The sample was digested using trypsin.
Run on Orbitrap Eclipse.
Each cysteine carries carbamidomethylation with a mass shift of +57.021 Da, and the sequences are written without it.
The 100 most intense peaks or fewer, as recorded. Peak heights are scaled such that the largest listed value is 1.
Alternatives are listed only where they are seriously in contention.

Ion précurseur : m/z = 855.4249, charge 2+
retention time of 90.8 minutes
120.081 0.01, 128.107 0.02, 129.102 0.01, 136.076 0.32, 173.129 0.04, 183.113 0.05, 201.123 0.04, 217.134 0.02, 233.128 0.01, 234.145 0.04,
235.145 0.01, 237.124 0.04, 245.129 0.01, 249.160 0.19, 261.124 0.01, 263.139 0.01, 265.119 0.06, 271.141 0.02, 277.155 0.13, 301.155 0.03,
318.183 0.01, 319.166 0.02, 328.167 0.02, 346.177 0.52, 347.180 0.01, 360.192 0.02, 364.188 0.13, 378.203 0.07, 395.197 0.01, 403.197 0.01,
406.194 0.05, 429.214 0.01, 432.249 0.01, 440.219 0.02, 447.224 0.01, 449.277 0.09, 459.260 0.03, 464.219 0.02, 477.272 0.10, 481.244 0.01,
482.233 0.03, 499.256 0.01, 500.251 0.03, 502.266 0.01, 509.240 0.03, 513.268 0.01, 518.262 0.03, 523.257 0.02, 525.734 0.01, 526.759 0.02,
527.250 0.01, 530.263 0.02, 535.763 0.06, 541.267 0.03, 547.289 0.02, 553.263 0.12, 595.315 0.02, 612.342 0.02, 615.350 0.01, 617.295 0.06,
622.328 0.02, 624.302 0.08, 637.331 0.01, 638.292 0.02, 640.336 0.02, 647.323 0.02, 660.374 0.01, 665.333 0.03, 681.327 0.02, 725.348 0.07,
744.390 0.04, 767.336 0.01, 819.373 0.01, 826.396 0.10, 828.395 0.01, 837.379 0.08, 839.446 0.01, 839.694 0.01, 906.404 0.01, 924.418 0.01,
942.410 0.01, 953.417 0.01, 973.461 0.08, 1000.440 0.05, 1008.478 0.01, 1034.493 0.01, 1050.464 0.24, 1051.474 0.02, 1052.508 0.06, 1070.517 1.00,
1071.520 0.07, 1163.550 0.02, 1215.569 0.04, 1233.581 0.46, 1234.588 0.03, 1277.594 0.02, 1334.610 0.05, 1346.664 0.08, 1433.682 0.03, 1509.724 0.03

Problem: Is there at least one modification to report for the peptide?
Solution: Nope.

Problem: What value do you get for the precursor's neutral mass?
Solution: Take the m/z, subtract 1.00728, multiply what remains by 2, and you get 1708.835 Da.

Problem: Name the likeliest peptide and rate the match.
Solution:
  VTYIYPFTTAFGDSK (99%)

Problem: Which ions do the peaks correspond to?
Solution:
1070.517	y10
346.177	b3-H2O
1233.581	y11
136.076	immonium Y
364.188	b3
553.263	y5
477.272	b4
826.396	y8
449.277	a4
1346.664	y12
624.302	y6
973.461	y9
725.348	y7
378.203	int TYI
1071.520	y10 M+1
617.295	y11 2+
1052.508	y10-H2O
535.763	y10 2+
265.119	int TY
406.194	y4
183.113	b2-H2O
234.145	y2
237.124	int TY-CO
201.123	b2
1215.569	y11-H2O
173.129	a2
509.240	int YPFT
665.333	int PFTTAF
1234.588	y11 M+1
518.262	int PFTTA
541.267	int TYIY
1509.724	y13
459.260	b4-H2O
440.219	int YIY
622.328	b5-H2O
360.192	int TYI-H2O
217.134	int PF-CO
640.336	b5
526.759	y10-H2O 2+
612.342	a5
447.224	int PFTT
347.180	b3-H2O M+1
120.081	immonium F
527.250	y10-NH3 2+
245.129	int PF
129.102	y1-H2O
233.128	int YP-CO
261.124	int YP
Likely co-fragmented peptide: IYVGNLPWEFDNSR [z=2] - b2 277.155, b5 547.289, y5 638.292, b6 660.374, y6 767.336, y7 953.417, y8 1050.464, y9 1163.550, y10 1277.594, y11 1334.610, y12 1433.682